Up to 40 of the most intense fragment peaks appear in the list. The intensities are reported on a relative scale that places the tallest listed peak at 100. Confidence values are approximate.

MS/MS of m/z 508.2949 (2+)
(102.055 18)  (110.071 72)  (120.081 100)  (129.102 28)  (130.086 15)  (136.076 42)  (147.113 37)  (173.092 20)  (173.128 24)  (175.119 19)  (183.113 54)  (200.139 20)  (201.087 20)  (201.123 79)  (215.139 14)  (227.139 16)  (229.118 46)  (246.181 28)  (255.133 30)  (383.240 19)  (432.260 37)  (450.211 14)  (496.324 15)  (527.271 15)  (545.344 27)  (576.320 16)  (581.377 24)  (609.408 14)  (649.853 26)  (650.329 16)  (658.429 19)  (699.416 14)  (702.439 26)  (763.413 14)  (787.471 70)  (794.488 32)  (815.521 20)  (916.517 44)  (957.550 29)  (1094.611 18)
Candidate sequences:
- VEEIIWVK, probability 99%
PTMs: none
Chemical formula: C49H78N10O13
Calculated monoisotopic mass: 1014.5750 Da
Precursor error: +0.3 ppm
Bonds covered: 7 of 7
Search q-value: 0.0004
Neutral mass: 1014.575 Da
Matched peaks: y1 = 147.113; y2 = 246.181; y3 = 432.260; y4 = 545.344; y5 = 658.429; y6 = 787.471; y7 = 916.517; b2 = 229.118; y1-H2O = 129.102; y1-NH3 = 130.086; a2 = 201.123; E immonium = 102.055

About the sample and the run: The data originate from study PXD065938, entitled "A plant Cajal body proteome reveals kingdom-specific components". Organism(s): Nicotiana benthamiana. Experimental condition: material: leaf nuclear fractions and isolated Cajal bodies; extract: fluorescence-activated sorted nuclei and particles, crosslink reversed; method: label-free, Orbitrap Exploris 480, top20 HCD; pooled peak list. Proteins were cut into peptides with trypsin. Processing: isotope clusters collapsed and converted to charge 1; other peaks left as measured.